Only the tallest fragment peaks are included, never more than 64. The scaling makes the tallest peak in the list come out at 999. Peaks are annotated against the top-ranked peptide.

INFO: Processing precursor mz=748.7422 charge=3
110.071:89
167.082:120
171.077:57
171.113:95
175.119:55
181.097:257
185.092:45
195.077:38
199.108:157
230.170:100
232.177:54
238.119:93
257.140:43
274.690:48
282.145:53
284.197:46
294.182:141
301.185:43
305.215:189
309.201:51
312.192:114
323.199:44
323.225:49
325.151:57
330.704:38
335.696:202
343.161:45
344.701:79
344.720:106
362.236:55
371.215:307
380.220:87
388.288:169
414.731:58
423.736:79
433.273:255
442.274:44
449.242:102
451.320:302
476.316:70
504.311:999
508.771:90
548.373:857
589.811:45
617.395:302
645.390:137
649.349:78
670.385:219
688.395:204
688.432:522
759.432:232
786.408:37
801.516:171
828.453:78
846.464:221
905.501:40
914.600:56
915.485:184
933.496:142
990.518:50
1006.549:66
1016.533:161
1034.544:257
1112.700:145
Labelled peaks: y1 at 451.320, y2 at 548.373, y2++ at 274.690, y4 at 786.408, b1 at 362.236, b2 at 433.273, b3 at 504.311, b5 at 688.395, b6 at 759.432, b7 at 846.464, b8 at 933.496, b9 at 1034.544, y3-H3PO4 at 617.395, y3-H3PO4++ at 309.201, y4-H3PO4 at 688.432, y4-H3PO4++ at 344.720, y5-H3PO4 at 801.516, y6-H3PO4 at 914.600, y8-H3PO4 at 1112.700, b5-H2O at 670.385, b7-H2O at 828.453, b8-H2O at 915.485, b9-H2O at 1016.533, a3 at 476.316, a8 at 905.501, a9 at 1006.549, PS-H2O internal at 167.082, TP-CO internal at 171.113, TP-H2O internal at 181.097, PS internal at 185.092, TP internal at 199.108, PTI-H2O internal at 294.182, PTI internal at 312.192, PSAS internal at 343.161, cleaved tag at 305.215
ID: (tmtpro)-GAAPSASSTPTIIAS(ph)PK(tmtpro)
Estimated confidence: very strong
Lower-ranked matches: none
Modifications: a TMTpro tag on the N-terminus, phosphorylation on S15 and a TMTpro tag on K17
Formula: C83[13C]14H165N20[15N]4O33P
Theoretical neutral mass: 2243.2060 Da
Bond coverage: 11 of 16
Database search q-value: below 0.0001
Protein: Gamma-aminobutyric acid receptor subunit alpha-3 (GABRA3, P34903)
Residues: 419-435
Organism: Homo sapiens
Order not fixed by the main ion series: P4-S5, P10-I13, A14-S15

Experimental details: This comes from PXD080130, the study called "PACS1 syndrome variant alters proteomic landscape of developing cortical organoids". The sample was prepared from Homo sapiens. Experimental condition: material: cortical organoids. Protease: trypsin. Acquisition: HCD on Orbitrap Fusion Lumos.